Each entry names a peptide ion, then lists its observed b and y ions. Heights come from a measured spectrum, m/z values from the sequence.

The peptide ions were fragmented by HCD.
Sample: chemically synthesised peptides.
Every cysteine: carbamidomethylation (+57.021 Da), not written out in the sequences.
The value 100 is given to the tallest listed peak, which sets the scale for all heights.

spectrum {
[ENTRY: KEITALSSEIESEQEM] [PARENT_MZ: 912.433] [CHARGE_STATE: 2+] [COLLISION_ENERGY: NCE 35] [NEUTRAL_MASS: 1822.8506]
mz;Abundance;ion
150.058;91;y1
258.145;25;b2
279.101;20;y2
371.229;38;b3
407.159;16;y3
472.277;21;b4
543.314;47;b5
656.398;73;b6
743.430;25;b7
830.462;27;b8
959.504;100;b9
1072.589;41;b10
1201.631;28;b11
}

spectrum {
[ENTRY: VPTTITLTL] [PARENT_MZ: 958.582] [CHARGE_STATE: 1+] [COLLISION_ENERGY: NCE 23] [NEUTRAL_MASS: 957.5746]
mz;Abundance;ion
197.128;3;b2
233.150;1;y2
298.176;3;b3
399.224;11;b4
447.281;2;y4
512.308;60;b5
560.365;3;y5
613.356;46;b6
661.413;6;y6
726.440;100;b7
827.487;62;b8
859.513;6;y8
}

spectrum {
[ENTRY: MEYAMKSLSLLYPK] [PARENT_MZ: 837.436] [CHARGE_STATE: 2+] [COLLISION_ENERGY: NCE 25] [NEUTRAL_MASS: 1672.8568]
mz;Abundance;ion
147.113;5;y1
244.166;100;y2
261.090;16;b2
407.229;29;y3
424.154;18;b3
495.191;26;b4
520.313;4;y4
577.783;2;b10²⁺
625.862;9;y11²⁺
626.231;12;b5
633.397;2;y5
634.325;3;b11²⁺
707.394;55;y12²⁺
720.429;11;y6
754.326;5;b6
771.915;11;y13²⁺
833.513;7;y7
841.358;6;b7
920.545;40;y8
954.442;4;b8
1041.474;4;b9
1048.640;27;y9
1154.558;9;b10
1179.681;20;y10
1250.718;11;y11
1267.642;18;b11
1413.781;4;y12
1430.706;36;b12
1542.824;1;y13
}

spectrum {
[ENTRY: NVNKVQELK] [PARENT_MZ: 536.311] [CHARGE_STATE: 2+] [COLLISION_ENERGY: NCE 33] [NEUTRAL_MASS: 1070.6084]
mz;Abundance;ion
147.113;56;y1
214.119;31;b2
260.197;50;y2
328.162;6;b3
372.734;2;y6²⁺
389.239;9;y3
429.756;32;y7²⁺
456.257;5;b4
479.290;18;y8²⁺
517.298;22;y4
555.325;9;b5
616.366;35;y5
683.383;6;b6
744.461;20;y6
812.426;16;b7
858.504;100;y7
925.510;6;b8
957.573;4;y8
}

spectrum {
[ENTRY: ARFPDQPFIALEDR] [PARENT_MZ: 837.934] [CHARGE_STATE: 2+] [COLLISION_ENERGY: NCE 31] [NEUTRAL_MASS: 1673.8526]
mz;Abundance;ion
175.119;49;y1
228.146;17;b2
290.146;37;y2
375.214;10;b3
406.706;2;b7²⁺
419.188;2;y3
480.240;4;b8²⁺
532.273;4;y4
536.782;4;b9²⁺
572.301;4;b10²⁺
587.294;100;b5
603.310;8;y5
650.830;7;y11²⁺
715.352;12;b6
724.364;9;y12²⁺
802.415;1;y13²⁺
863.462;3;y7
959.473;6;b8
960.515;23;y8
1072.557;11;b9
1088.573;56;y9
1143.595;7;b10
1203.600;4;y10
1256.679;3;b11
1300.653;18;y11
1385.721;15;b12
1447.722;11;y12
1500.748;23;b13
}

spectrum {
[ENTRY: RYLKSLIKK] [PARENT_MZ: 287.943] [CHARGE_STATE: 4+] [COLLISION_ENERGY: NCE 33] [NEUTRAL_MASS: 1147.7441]
mz;Abundance;ion
147.113;42;y1
217.132;4;b3²⁺
275.208;55;y2
320.172;100;b2
324.695;32;b5²⁺
381.237;5;b6²⁺
388.292;19;y3
433.256;45;b3
501.376;5;y4
561.351;36;b4
588.408;17;y5
648.383;14;b5
}

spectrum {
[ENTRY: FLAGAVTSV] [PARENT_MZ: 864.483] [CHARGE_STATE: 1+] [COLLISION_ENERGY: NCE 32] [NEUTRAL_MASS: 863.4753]
mz;Abundance;ion
118.086;2;y1
205.118;27;y2
261.160;72;b2
306.166;29;y3
332.197;28;b3
389.218;64;b4
405.234;5;y4
460.255;100;b5
559.324;23;b6
604.330;3;y7
660.372;8;b7
747.404;2;b8
}